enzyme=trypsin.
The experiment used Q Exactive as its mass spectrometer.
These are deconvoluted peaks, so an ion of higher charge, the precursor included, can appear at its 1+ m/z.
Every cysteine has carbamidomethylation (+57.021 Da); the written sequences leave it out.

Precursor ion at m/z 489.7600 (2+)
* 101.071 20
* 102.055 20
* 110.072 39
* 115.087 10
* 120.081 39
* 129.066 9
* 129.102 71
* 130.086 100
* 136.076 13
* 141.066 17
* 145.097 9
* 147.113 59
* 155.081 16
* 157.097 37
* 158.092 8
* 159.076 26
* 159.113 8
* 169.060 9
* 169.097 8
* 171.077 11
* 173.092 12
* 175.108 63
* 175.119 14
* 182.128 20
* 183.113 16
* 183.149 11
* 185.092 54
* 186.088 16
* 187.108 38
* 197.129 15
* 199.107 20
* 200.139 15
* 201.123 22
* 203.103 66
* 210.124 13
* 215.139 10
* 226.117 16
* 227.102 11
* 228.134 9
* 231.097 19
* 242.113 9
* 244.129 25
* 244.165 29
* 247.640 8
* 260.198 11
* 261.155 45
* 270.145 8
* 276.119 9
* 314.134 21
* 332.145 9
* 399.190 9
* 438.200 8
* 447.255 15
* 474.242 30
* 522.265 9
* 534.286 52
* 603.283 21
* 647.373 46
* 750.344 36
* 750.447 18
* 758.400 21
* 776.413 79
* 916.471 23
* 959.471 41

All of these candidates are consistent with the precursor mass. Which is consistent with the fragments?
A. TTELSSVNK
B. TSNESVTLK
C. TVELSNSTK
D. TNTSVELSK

The answer is A, TTELSSVNK. The b and y ions that match come to 8 for A, 2 for B, 2 for C and 1 for D.

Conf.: 0.99
Annotation: 130.086 is y1-NH3; 776.413 is y7; 129.102 is y1-H2O; 203.103 is b2; 175.108 is a2; 147.113 is y1; 185.092 is b2-H2O; 534.286 is y5; 647.373 is y6; 261.155 is y2; 187.108 is internal SV; 244.129 is y2-NH3; 201.123 is internal LS; 314.134 is b3-H2O; 758.400 is y7-H2O; 102.055 is immonium E; 231.097 is internal TE; 183.113 is internal LS-H2O; 447.255 is y4; 332.145 is b3; 169.097 is internal SV-H2O; 159.113 is internal SV-CO